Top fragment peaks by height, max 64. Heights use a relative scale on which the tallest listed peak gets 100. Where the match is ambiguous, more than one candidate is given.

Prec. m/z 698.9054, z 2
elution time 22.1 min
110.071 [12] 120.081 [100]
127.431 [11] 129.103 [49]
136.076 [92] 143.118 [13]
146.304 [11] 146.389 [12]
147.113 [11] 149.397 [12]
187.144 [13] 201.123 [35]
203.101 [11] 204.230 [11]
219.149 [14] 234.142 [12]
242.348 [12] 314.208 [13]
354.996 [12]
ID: no reliable match

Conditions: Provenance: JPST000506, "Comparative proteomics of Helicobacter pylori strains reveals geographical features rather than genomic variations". Bacterial cell lysates digested with trypsin, with phosphopeptide analysis; LC-MS/MS on Q Exactive and TripleTOF 5600 instruments. Cleaved with trypsin.